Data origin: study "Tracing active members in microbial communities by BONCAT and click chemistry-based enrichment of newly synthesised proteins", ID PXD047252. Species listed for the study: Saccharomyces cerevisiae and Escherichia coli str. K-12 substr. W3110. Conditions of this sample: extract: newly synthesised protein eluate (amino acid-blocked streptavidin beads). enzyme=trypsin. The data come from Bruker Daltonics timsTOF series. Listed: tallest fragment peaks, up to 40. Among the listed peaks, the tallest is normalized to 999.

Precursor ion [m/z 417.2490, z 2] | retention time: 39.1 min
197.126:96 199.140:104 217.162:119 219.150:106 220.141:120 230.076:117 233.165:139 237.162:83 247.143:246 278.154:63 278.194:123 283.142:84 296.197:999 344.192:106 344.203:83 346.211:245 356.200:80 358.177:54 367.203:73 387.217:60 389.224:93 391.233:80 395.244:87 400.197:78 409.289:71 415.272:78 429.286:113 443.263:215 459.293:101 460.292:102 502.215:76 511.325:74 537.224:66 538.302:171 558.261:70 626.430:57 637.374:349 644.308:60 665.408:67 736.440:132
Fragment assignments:
- b2, 197.126
- int(VF-CO), 219.150
- int(VF), 247.143
- y2, 278.154
- b3, 296.197
- int(VVF), 346.211
- y3, 391.233
- b4, 443.263
- int(VVFI), 459.293
- y4, 538.302
- y5, 637.374
- y6, 736.440
Match: PVVFIMK
Match confidence: 98%
Elemental formula: C41H68N8O8S
Calculated monoisotopic mass: 832.4881 Da
Precursor mass error: -5.6 ppm
Explained intensity: 53%
Bond coverage: 5 of 6
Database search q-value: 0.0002
Source protein: Dihydrolipoyllysine-residue acetyltransferase component of pyruvate dehydrogenase complex (aceF, P06959)
Residues: 459-465
Specificity: one end was not made by the enzyme
Residues whose order the peaks leave open: M6-K7